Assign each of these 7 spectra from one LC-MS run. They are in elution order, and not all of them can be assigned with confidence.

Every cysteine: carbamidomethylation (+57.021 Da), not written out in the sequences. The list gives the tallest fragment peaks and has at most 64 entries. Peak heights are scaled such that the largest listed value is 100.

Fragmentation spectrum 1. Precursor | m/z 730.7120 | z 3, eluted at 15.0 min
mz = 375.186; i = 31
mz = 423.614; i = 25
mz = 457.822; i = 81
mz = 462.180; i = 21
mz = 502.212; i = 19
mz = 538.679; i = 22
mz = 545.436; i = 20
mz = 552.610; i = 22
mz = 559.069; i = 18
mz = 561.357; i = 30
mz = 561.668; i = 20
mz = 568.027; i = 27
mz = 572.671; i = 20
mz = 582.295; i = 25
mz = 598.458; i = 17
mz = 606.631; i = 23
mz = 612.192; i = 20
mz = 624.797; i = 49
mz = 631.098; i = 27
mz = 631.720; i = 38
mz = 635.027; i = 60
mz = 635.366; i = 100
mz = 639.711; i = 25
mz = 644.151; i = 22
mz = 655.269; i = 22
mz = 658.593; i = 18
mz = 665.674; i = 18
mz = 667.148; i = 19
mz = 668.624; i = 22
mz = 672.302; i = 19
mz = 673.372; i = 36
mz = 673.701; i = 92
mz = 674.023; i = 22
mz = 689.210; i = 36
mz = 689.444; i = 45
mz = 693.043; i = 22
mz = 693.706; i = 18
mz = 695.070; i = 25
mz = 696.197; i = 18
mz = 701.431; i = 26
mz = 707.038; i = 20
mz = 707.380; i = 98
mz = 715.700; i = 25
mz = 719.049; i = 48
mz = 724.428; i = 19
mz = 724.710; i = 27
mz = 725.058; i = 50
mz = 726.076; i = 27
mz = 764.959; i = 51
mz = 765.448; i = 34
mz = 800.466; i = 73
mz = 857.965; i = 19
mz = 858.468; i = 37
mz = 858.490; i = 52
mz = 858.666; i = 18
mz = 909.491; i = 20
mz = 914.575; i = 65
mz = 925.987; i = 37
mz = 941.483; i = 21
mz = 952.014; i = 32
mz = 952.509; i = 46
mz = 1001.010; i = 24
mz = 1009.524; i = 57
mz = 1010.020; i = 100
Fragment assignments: 561.357 [y5] | 689.444 [y6 +K] | 914.575 [y8 +PK] | 764.959 [y13^2+] | 800.466 [y14^2+ +A] | 857.965 [y15^2+ +D] | 952.014 [y17^2+ +ST] | 1009.524 [y18^2+ +D] | 707.038 [y19^3+ +T] | 1001.010 [y18-NH3^2+] | 724.710 [p-H2O^3+] | 725.058 [p-NH3^3+] | 502.212 [internal EEDK] | 765.448 [y13^2+ 13C] | 858.468 [y15^2+ 13C] | 952.509 [y17^2+ 13C] | 1010.020 [y18^2+ 13C]
Best match: ATDSTDAEEDKIPKKSSVRL
Match confidence: 90%
Modified residues: none | Theoretical neutral mass: 2189.1176 Da | Precursor mass error: -1.5 ppm | Bond coverage: 9 of 19 | Measured neutral mass: 2189.114 Da | Order not shown by the fragments: S4-T5, E8-I12, P13-K14, S16-L20

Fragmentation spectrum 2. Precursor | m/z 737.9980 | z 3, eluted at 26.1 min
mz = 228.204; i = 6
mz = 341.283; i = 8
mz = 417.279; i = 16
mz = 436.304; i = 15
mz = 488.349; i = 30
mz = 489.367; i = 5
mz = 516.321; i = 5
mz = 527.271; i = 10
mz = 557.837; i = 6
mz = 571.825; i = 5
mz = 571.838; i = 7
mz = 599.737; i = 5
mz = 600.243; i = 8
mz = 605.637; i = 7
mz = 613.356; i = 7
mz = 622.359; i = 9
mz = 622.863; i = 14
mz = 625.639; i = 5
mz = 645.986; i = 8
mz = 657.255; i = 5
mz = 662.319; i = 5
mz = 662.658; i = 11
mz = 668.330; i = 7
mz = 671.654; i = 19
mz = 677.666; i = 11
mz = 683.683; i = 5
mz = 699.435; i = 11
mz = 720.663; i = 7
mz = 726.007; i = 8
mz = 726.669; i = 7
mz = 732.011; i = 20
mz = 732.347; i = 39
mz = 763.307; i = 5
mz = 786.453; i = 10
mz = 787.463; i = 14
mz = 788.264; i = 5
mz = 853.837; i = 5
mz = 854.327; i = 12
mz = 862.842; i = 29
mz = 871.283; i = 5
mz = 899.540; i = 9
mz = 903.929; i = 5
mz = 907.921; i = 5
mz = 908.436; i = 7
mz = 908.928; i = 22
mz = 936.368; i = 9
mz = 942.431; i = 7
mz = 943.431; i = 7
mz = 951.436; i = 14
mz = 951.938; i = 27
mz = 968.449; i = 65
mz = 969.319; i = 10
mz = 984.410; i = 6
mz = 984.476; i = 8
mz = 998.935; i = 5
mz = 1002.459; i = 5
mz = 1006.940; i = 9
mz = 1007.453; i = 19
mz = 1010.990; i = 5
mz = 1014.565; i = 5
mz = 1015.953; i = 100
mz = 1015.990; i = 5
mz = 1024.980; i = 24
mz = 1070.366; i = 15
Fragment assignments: 854.327 [y7] | 969.319 [y8 +D] | 1070.366 [y9 +T] | 599.737 [y10^2+ +Q] | 657.255 [y11^2+ +D] | 862.842 [y15^2+] | 936.368 [y16^2+ +F] | 699.435 [b6] | 786.453 [b7 +S] | 899.540 [b8 +L] | 1014.565 [b9 +D] | 571.825 [b10^2+ +Q] | 622.359 [b11^2+ +T] | 907.921 [b16^2+] | 951.436 [b17^2+ +S] | 1015.953 [b18^2+ +E] | 853.837 [y15-H2O^2+] | 984.410 [y17-NH3^2+] | 613.356 [b11-H2O^2+] | 942.431 [b17-H2O^2+] | 1006.940 [b18-H2O^2+] | 1007.453 [b18-NH3^2+] | 732.011 [p-H2O^3+] | 732.347 [p-NH3^3+] | 908.436 [b16^2+ 13C] | 951.938 [b17^2+ 13C]
Best match: VKLFPNSLDQTDM(+15.99)HGDSEY
Match confidence: 99%
Modified residues: oxidation on M13 | Theoretical neutral mass: 2210.9790 Da | Precursor mass error: -3.1 ppm | Bond coverage: 12 of 18 | Measured neutral mass: 2210.972 Da | Order not shown by the fragments: V1-L3, P5-N6, M13-D16

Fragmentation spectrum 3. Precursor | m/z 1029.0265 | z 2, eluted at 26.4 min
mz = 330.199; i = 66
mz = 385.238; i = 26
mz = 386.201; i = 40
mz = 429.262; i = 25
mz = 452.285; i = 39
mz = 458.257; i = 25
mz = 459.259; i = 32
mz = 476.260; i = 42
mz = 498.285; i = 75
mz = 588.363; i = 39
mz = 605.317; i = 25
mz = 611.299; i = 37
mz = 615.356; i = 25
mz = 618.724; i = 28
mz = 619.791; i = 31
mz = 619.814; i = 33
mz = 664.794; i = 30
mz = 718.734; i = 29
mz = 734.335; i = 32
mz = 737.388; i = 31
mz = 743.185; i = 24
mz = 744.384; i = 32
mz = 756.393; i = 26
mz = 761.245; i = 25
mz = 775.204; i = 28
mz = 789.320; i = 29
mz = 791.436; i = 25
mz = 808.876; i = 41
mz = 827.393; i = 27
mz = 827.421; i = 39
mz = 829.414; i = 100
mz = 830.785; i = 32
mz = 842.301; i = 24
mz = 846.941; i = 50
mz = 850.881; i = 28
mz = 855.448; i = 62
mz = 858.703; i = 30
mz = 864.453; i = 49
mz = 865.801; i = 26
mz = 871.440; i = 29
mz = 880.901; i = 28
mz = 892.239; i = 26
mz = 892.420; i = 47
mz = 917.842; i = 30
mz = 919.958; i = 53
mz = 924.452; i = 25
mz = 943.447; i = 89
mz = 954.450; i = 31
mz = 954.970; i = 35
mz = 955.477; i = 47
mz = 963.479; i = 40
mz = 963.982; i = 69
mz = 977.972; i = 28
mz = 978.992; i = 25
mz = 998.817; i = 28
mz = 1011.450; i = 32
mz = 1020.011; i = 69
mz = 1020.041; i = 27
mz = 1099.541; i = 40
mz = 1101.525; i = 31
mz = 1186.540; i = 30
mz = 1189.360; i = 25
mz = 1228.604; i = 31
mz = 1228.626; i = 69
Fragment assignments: 829.414 [y7] | 943.447 [y8 +N] | 1099.541 [y9 +R] | 864.453 [y15^2+] | 615.356 [b6] | 744.384 [b7 +E] | 1228.626 [b11] | 791.436 [b14^2+ +PQQ] | 855.448 [b15^2+ +Q] | 919.958 [b16^2+ +E] | 963.479 [b17^2+ +S] | 827.421 [b8-H2O] | 846.941 [b15-NH3^2+] | 954.450 [b17-H2O^2+] | 954.970 [b17-NH3^2+] | 1020.011 [p-H2O^2+] | 955.477 [b17-NH3^2+ 13C] | 963.982 [b17^2+ 13C]
Best match: TVEVSVETIRNPQQQESL
Match confidence: 99%
Modified residues: none | Theoretical neutral mass: 2056.0437 Da | Precursor mass error: -2.5 ppm | Bond coverage: 10 of 17 | Measured neutral mass: 2056.038 Da | Order not shown by the fragments: T1-E3, V4-V6, T8-I9, P12-Q14

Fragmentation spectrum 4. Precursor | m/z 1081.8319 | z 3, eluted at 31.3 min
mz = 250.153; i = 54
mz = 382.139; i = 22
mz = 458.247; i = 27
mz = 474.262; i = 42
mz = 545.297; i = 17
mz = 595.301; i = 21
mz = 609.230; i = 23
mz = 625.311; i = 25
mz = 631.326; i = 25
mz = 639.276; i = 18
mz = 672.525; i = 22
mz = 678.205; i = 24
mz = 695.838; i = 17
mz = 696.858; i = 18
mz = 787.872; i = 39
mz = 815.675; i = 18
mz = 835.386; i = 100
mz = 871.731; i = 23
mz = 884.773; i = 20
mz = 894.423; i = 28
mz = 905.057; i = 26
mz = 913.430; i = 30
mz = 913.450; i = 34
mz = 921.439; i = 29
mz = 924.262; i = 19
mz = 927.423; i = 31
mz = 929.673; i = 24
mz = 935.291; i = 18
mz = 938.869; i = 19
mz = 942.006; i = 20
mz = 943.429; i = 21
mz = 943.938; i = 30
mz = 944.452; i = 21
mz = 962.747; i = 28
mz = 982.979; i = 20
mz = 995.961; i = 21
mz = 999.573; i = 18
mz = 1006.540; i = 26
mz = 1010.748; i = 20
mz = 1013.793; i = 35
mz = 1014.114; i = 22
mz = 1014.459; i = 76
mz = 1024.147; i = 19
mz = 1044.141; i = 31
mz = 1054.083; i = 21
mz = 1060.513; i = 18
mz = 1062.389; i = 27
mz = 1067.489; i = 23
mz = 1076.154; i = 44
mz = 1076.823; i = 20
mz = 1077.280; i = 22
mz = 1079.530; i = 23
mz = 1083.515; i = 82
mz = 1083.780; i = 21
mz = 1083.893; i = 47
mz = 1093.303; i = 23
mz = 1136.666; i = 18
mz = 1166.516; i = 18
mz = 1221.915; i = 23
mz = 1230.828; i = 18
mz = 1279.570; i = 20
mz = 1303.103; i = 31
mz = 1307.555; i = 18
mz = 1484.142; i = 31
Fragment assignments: 631.326 [y5] | 913.450 [y8 +PQG] | 695.838 [y12^2+] | 787.872 [y14^2+ +PS] | 943.429 [y17^2+ +PDV] | 835.386 [b15^2+] | 927.423 [b17^2+ +PS] | 995.961 [b18^2+ +H] | 1076.154 [p-NH3^3+] | 943.938 [y17^2+ 13C] | 944.452 [y17^2+ 13C2]
Best match: NYPVPVRDDGNMPDVPSHPQDPQGPSLEW
Match confidence: 60%
Measured neutral mass: 3242.474 Da

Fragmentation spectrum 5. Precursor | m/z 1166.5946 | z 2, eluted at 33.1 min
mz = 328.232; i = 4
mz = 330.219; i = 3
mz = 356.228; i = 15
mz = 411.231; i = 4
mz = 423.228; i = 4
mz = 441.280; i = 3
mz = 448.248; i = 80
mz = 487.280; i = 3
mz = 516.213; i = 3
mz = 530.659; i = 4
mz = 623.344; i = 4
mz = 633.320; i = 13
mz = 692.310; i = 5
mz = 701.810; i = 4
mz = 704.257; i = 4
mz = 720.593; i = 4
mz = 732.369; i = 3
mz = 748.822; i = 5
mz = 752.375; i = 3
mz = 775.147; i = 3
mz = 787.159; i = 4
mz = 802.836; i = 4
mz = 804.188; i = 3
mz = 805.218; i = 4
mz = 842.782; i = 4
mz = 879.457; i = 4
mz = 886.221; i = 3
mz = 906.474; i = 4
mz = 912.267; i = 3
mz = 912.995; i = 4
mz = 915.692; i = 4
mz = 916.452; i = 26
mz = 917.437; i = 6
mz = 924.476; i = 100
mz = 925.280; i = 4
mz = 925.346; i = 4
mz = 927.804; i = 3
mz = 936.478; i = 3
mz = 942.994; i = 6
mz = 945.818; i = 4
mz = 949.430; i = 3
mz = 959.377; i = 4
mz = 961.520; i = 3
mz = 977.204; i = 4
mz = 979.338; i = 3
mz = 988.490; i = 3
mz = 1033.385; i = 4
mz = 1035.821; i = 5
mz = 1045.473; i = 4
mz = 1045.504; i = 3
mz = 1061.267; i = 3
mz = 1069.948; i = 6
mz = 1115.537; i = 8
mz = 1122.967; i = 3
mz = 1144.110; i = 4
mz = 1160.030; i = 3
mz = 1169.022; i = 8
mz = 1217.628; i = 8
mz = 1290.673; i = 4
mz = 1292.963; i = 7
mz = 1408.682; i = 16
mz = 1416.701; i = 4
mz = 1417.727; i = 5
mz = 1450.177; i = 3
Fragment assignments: 633.320 [y7] | 732.369 [y8 +V] | 916.452 [y10 +PS] | 1115.537 [y13 +AGA] | 1408.682 [y16 +PPV] | 924.476 [b10] | 1217.628 [b13 +PPV] | 1416.701 [b16 +AGA] | 906.474 [b10-H2O] | 1417.727 [b16 13C]
Best match: QGAVPPTSSVPPVAGAPSVGQPGAGF
Match confidence: 60%
Measured neutral mass: 2331.175 Da

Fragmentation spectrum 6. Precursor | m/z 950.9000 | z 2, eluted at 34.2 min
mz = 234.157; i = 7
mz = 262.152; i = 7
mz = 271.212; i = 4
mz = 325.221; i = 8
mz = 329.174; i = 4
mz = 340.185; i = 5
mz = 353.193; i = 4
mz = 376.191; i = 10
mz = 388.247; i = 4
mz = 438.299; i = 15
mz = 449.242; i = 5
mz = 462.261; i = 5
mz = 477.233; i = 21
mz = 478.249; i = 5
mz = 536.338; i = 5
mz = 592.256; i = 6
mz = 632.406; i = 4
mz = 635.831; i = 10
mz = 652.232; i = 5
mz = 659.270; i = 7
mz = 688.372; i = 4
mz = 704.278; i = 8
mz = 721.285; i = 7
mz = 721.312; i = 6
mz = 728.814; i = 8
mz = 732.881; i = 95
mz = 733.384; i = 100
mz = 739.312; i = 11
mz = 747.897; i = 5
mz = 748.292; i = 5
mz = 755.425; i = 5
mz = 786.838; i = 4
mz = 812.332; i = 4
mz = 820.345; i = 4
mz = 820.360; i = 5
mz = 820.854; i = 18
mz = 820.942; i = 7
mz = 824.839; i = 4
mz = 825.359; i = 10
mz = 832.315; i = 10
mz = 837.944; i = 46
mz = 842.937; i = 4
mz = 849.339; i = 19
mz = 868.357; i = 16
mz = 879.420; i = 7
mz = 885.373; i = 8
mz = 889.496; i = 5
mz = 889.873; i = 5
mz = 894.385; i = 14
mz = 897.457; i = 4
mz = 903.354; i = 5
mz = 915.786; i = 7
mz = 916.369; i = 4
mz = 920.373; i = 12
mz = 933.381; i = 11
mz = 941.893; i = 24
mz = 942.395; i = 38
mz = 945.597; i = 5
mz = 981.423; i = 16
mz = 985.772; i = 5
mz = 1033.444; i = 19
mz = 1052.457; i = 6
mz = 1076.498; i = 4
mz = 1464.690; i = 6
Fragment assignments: 739.312 [y6] | 868.357 [y7 +E] | 981.423 [y8 +L] | 1052.457 [y9 +A] | 820.345 [y14^2+] | 592.256 [b5] | 721.285 [b6 +E] | 849.339 [b7 +Q] | 920.373 [b8 +A] | 1033.444 [b9 +L] | 824.839 [b14^2+] | 885.373 [y15-NH3^2+] | 704.278 [b6-NH3] | 832.315 [b7-NH3] | 903.354 [b8-NH3] | 941.893 [p-H2O^2+] | 942.395 [p-NH3^2+]
Best match: NFNTDEQALEDHFSSF
Match confidence: 99%
Modified residues: none | Theoretical neutral mass: 1899.7911 Da | Precursor mass error: -3.0 ppm | Bond coverage: 8 of 15 | Measured neutral mass: 1899.785 Da | Order not shown by the fragments: N1-F2, N3-D5, D11-S14, S15-F16

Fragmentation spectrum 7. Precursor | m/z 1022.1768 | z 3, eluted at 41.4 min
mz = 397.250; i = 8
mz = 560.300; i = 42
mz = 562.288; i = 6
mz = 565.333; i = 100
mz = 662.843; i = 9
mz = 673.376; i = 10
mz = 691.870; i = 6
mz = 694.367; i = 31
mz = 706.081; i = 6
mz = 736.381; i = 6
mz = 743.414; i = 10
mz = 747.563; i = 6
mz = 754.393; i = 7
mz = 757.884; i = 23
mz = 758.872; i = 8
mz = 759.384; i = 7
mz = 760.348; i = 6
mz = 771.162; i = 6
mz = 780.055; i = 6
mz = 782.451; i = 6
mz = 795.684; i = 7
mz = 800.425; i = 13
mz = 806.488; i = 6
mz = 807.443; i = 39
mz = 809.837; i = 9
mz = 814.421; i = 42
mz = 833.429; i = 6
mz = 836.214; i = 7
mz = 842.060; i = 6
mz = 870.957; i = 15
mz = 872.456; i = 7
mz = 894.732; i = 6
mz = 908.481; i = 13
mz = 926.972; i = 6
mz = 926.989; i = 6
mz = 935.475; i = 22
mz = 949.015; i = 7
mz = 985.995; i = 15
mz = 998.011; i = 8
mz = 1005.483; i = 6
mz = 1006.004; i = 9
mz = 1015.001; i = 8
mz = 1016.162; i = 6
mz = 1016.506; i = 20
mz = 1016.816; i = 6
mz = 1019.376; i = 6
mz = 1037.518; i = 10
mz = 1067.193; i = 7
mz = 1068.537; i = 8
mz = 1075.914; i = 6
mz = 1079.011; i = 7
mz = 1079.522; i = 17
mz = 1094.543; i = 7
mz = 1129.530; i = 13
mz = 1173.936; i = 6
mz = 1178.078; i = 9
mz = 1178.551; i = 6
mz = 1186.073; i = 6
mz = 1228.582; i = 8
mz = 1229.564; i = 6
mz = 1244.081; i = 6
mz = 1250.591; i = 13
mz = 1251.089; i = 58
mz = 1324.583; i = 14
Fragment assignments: 694.367 [y7] | 807.443 [y8 +L] | 908.481 [y9 +T] | 1037.518 [y10 +E] | 1094.543 [y11 +G] | 662.843 [y13^2+ +ET] | 1068.537 [y21^2+] | 1228.582 [b12] | 757.884 [b15^2+ +TAN] | 814.421 [b16^2+ +I] | 870.957 [b17^2+ +L] | 935.475 [b18^2+ +E] | 985.995 [b19^2+ +T] | 1079.011 [b21^2+ +GE] | 1129.530 [b22^2+ +T] | 1186.073 [b23^2+ +L] | 1250.591 [b24^2+ +E] | 691.870 [b14-H2O^2+] | 926.972 [b18-NH3^2+] | 1005.483 [b20-H2O^2+] | 1006.004 [b20-NH3^2+] | 1016.162 [p-H2O^3+] | 1016.506 [p-NH3^3+] | 1079.522 [b21^2+ 13C]
Best match: TAAAEEEKVLGETANILETGETLEPAGAHL
Match confidence: 90%
Modified residues: none | Theoretical neutral mass: 3063.5248 Da | Precursor mass error: -5.3 ppm | Bond coverage: 12 of 29 | Measured neutral mass: 3063.509 Da | Order not shown by the fragments: T1-V9, L10-E12, T13-N15, P25-L30

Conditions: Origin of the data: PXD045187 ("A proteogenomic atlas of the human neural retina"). In terms of species, the sample is from Homo sapiens. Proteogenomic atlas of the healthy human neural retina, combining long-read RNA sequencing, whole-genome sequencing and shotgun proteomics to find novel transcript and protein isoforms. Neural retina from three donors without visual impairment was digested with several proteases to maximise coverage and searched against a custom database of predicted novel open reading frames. Conditions of this sample: material: neural retina; clinical group: healthy (no visual impairment). Peptides were generated by digestion with chymotrypsin. Spectrometer: timsTOF Pro 2.